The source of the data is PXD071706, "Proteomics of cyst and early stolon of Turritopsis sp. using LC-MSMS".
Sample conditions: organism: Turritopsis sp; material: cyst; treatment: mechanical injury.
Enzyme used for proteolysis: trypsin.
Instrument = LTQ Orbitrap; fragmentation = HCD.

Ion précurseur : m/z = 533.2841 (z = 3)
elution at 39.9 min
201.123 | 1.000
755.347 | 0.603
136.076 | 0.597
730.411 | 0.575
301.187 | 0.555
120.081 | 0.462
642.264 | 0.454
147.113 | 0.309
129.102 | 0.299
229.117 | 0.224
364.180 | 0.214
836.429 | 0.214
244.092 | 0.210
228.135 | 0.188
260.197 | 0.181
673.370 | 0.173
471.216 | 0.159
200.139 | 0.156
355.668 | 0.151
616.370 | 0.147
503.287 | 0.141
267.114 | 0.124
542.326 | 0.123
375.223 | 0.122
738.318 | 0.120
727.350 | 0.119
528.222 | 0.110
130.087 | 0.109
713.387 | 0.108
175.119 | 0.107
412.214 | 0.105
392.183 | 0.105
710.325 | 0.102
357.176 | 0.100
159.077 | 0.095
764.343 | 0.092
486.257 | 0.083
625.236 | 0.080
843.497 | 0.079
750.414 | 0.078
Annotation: imm(F) (120.08), y1-H2O (129.10), y1-NH3 (130.09), y1 (147.11), internal-NI-CO (200.14), internal-DI-CO (201.12), internal-NI (228.14), internal-DI (229.12), internal-EN (244.09), y2 (260.20), internal-ENI (357.18), y3 (375.22), y4-NH3 (486.26), y4 (503.29), b4 (528.22), y5 (616.37), b5-NH3 (625.24), b5 (642.26), y6-NH3 (713.39), a6 (727.35), y6 (730.41), b6-NH3 (738.32), b6 (755.35), y7 (843.50)
Potential peptides:
- FNHENIINIQDIK - 0.99
Modifications: none
Chemical formula: C71H112N20O22
Bonds covered: 9 of 12
Precursor neutral mass: 1596.830 Da